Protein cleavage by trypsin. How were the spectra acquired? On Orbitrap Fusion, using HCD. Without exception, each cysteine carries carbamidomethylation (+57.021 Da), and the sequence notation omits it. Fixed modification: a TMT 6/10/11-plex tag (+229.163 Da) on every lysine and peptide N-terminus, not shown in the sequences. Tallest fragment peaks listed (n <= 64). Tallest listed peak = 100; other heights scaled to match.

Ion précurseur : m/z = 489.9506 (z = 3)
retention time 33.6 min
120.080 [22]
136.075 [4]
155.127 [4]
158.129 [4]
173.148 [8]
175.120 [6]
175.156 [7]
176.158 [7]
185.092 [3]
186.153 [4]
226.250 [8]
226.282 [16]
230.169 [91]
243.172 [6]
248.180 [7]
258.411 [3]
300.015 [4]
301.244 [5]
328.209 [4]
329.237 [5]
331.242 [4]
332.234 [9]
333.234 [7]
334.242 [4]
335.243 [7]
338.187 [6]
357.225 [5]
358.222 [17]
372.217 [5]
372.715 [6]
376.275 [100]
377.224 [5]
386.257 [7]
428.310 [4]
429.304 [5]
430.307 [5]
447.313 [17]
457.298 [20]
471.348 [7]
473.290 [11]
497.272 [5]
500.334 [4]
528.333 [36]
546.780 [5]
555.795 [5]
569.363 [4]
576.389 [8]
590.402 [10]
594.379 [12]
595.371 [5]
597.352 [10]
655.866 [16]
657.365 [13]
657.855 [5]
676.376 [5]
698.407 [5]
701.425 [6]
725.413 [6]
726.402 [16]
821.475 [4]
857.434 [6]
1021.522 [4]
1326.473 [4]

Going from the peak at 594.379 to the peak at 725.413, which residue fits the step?
Peak-to-peak difference 131.034; matches methionine (M), residue mass 131.040.

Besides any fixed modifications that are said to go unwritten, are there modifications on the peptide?
No.

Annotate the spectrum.
376.275 is y1, 230.169 is cleaved tag, 120.080 is imm(F), 447.313 is y2, 726.402 is b4-NH3, 594.379 is y3, 597.352 is b3-NH3, 857.434 is b5-NH3, 725.413 is y4, 243.172 is b2++, 301.244 is a1, 372.217 is b4++, 329.237 is b1, 546.780 is b7++, 1021.522 is b6

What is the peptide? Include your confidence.
1. VREEMFAK, probability 0.99

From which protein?
Protein HEXIM2 (HEXIM2, Q96MH2), residues 127 to 134.